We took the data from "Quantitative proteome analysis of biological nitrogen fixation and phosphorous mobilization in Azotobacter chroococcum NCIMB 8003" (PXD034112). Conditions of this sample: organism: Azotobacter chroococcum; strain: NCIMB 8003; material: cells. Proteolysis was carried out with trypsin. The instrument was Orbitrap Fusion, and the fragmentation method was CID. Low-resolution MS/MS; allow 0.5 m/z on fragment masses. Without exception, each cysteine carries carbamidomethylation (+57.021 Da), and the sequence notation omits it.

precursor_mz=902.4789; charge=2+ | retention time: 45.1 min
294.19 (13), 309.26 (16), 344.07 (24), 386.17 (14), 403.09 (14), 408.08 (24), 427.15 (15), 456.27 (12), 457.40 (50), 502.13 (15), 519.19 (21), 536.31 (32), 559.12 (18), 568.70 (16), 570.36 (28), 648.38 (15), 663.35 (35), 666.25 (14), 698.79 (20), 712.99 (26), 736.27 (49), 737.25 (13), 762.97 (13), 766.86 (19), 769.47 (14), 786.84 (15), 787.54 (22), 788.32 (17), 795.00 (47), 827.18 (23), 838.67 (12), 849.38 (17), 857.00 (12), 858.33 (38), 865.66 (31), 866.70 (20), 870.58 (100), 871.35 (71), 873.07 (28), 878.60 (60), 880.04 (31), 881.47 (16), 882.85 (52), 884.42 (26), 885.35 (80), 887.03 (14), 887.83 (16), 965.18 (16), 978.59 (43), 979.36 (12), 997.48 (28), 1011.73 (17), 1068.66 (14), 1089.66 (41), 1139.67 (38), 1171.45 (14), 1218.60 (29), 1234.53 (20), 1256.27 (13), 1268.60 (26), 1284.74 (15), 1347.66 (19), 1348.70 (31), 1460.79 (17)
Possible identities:
  TNKIIQQIEAEQM[Oxidation]NK (low, 50%)
  TNKIIQQLEAEQM[Oxidation]NK (low, 50%)
The I/L forms fit the peaks equally well.
Precursor neutral mass: 1802.943 Da
Peak identities for the leading candidate:
y3	408.08
y4	536.31
y6	736.27
y7	865.66
y8	978.59
y10	1234.53
y11	1347.66
y12	1460.79
y13 2+	795.00
b3	344.07
b4	457.40
b5	570.36
b9	1068.66
b10	1139.67
b11	1268.60
y4-NH3	519.19
y5-NH3	648.38
y6 isotope	737.25
y7 isotope	866.70